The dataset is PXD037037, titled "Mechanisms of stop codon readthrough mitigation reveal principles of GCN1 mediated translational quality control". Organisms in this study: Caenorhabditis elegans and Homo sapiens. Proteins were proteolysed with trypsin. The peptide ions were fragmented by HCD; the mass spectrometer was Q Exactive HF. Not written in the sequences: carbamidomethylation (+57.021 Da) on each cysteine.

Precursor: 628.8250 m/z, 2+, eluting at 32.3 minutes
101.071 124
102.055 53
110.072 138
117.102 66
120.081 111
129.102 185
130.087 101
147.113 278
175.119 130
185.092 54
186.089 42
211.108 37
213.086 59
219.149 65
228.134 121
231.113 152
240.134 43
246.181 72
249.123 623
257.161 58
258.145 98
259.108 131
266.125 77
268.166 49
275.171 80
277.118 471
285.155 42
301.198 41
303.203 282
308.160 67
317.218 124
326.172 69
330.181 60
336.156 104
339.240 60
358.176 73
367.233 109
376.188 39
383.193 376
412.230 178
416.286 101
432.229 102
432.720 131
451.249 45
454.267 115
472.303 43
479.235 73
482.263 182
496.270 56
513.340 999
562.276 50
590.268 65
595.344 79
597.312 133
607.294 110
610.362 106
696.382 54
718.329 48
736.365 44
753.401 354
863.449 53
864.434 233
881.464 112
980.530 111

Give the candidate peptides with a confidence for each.
EFVQGVNAHQK (almost certain)

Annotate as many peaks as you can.
101.071 [immonium Q], 102.055 [a1], 110.072 [immonium H], 120.081 [immonium F], 129.102 [y1-H2O], 130.087 [y1-NH3], 147.113 [y1], 186.089 [int. QG], 228.134 [int. VQ], 249.123 [a2], 257.161 [y2-H2O], 258.145 [y2-NH3], 259.108 [b2-H2O], 266.125 [int. HQ], 275.171 [y2], 277.118 [b2], 285.155 [int. VQG], 358.176 [b3-H2O], 376.188 [b3], 412.230 [y3], 432.720 [y8-NH3++], 597.312 [y5], 696.382 [y6], 753.401 [y7], 864.434 [y8-NH3], 881.464 [y8], 980.530 [y9]

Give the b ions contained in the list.
b2 and b3.

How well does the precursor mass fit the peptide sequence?
+3.6 ppm, based on a calculated m/z of 628.8227.

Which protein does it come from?
SH3 domain-containing protein (CELE_F49E2.2, A6ZJ46, Caenorhabditis elegans), residues 145 to 155.

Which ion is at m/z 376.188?
That's b3 at m/z 376.188, in other words the first 3 residues (EFV), charge 1+.